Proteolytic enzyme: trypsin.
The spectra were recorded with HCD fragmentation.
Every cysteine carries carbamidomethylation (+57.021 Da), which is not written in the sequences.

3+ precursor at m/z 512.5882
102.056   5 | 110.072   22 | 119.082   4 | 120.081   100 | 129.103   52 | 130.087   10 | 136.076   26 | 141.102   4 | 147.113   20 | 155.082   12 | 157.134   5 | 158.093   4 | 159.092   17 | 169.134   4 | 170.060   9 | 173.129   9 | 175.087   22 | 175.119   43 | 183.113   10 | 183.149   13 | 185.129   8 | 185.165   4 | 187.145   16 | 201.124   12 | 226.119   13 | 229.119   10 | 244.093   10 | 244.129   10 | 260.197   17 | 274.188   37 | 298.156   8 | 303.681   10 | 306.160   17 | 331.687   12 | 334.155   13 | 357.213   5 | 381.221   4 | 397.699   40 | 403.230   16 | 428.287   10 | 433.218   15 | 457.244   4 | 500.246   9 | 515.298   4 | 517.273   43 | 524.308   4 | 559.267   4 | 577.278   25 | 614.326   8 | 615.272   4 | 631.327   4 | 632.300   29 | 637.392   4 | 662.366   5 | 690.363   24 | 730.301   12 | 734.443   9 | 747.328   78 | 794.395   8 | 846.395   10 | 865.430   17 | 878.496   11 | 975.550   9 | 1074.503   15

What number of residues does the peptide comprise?
Its length is 12 residues.

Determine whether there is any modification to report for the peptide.
No modifications to list.

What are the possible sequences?
FWKDIVDDNEVR 99%

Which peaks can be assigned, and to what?
imm E = 102.06, imm F = 120.08, y1-NH3 = 158.09, imm W = 159.09, y1 = 175.12, int DI-CO = 201.12, int DI = 229.12, int NE = 244.09, int KD = 244.13, y2 = 274.19, a2 = 306.16, b2 = 334.16, int KDI = 357.21, y3 = 403.23, y4-NH3 = 500.25, y4 = 517.27, b4-H2O = 559.27, b4 = 577.28, y5-NH3 = 615.27, y5 = 632.30, a5 = 662.37, b5 = 690.36, y6-NH3 = 730.30, y6 = 747.33, y7 = 846.40, y9 = 1074.50

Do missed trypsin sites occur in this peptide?
1 left uncut: after K3.

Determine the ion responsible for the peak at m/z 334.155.
It is b2 at m/z 334.155: the first 2 residues (FW), charge 1+.